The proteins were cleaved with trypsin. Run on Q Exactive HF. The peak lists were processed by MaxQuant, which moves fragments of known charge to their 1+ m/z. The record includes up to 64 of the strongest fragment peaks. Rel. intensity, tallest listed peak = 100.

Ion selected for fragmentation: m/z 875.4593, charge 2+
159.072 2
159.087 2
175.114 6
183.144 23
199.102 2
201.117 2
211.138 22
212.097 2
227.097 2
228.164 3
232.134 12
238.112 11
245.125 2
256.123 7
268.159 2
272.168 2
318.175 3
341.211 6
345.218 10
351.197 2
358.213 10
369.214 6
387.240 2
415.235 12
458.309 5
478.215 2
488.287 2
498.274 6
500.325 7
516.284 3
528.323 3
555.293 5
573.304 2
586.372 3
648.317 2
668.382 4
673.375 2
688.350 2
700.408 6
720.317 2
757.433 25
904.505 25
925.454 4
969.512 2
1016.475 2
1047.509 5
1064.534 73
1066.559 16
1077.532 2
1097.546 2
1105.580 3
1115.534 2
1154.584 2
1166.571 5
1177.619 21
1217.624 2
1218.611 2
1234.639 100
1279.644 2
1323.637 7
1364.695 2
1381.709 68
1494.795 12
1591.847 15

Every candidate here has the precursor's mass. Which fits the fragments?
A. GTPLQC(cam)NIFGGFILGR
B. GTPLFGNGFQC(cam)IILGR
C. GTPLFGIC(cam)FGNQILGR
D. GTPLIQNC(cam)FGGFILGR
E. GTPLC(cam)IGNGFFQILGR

GTPLFGIC(cam)FGNQILGR, choice C. b and y ions matched to peaks: 5 for A, 9 for B, 14 for C, 5 for D and 6 for E.

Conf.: 99%
Interpreted peaks: 358.213 = int PLF, 369.214 = b4, 415.235 = int PLFG, 458.309 = y4, 478.215 = int FGIC(cam), 488.287 = a5, 498.274 = b5-H2O, 516.284 = b5, 528.323 = int PLFGI, 555.293 = b6-H2O, 573.304 = b6, 586.372 = y5, 668.382 = b7-H2O, 688.350 = int PLFGIC(cam), 700.408 = y6, 757.433 = y7, 904.505 = y8, 1047.509 = y9-NH3, 1064.534 = y9, 1177.619 = y10, 1217.624 = y11-NH3, 1234.639 = y11, 1381.709 = y12, 1494.795 = y13, 1591.847 = y14